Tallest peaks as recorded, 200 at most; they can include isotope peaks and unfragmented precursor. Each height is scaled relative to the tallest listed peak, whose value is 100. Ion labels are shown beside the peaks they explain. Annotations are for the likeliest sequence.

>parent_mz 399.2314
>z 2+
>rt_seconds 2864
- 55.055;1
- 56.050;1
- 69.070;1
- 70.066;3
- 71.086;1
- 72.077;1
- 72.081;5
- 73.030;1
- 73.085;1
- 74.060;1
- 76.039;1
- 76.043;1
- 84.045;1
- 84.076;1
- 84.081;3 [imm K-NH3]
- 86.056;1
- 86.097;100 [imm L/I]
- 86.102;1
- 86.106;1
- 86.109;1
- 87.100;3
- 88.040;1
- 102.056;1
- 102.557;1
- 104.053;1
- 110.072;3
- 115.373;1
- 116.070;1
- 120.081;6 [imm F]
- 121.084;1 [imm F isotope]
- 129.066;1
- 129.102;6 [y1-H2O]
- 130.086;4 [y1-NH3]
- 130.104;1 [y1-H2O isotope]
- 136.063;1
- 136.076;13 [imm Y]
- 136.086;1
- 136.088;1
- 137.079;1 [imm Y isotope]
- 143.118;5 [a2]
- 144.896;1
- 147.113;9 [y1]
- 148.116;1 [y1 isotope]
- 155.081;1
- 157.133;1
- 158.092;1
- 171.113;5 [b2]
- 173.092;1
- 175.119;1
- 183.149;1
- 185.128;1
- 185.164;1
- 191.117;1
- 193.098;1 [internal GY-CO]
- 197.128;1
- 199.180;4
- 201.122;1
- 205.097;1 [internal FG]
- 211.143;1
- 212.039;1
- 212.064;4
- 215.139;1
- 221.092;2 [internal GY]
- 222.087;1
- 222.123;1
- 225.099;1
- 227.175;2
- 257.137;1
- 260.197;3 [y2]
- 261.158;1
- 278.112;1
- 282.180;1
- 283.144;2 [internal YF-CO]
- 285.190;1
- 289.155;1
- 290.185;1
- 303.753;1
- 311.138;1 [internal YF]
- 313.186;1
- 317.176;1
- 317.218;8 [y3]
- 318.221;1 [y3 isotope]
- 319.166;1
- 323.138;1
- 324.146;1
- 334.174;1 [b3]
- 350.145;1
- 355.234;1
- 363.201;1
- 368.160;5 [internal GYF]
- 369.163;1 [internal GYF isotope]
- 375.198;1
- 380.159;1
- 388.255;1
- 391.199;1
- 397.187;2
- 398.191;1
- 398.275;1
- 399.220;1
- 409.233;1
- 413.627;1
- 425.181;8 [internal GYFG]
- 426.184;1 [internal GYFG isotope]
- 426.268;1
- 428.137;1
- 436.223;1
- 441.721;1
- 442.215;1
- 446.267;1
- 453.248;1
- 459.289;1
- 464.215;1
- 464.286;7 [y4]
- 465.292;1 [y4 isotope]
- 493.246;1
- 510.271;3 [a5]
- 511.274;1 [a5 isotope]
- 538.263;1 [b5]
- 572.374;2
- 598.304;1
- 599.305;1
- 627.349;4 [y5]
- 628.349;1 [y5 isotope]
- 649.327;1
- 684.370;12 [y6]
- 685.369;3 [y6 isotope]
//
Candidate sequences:
1) LGYFGIK [near certain, 99%]
Modifications: none | Mass error: -0.1 ppm | Bond coverage: 6 of 6 | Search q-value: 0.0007

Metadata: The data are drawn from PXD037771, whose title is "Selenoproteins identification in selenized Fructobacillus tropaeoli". The sample was taken from Fructobacillus tropaeoli. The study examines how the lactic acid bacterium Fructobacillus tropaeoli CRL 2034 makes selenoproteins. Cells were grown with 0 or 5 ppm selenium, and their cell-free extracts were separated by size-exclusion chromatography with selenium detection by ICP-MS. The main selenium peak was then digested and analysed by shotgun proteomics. Recorded for this sample: strain: CRL 2034; material: cell-free extract; medium: MRSf; time: 24 h growth; extract: size-exclusion chromatography selenium peak fraction, trypsin digest. Proteolytic enzyme: trypsin. Measured on Q Exactive HF (HCD).